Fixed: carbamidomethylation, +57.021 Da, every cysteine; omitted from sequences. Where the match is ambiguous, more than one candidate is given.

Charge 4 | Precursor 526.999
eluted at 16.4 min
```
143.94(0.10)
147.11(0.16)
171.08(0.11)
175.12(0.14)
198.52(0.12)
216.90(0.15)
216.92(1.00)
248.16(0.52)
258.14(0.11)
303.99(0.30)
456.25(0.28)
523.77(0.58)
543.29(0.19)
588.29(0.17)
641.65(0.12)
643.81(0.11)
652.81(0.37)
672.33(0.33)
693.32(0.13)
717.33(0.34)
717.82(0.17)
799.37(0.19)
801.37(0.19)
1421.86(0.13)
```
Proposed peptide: ERVASEEEEPRQSSQDTK [0.90]
Monoisotopic mass: 2103.9669 Da; Bonds covered: 8 of 17; Protein: RCSD domain containing 1 (RCSD1, A0AAA9TXA5); Observed mass: 2103.967 Da; Order not fixed by the main ion series: E1-A4, P10-D16
Annotated peaks: {"523.77": "y9^2+", "248.16": "y2", "652.81": "y11^2+", "717.33": "y12^2+", "672.33": "b6", "456.25": "b4", "543.29": "b5", "801.37": "b7", "588.29": "y10^2+", "147.11": "y1", "258.14": "VAS internal", "643.81": "y11-H2O^2+"}

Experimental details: The specimen is from Bos taurus. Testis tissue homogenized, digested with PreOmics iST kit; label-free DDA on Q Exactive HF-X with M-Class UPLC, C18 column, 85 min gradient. Digestion was done with trypsin. Precursors were fragmented using HCD.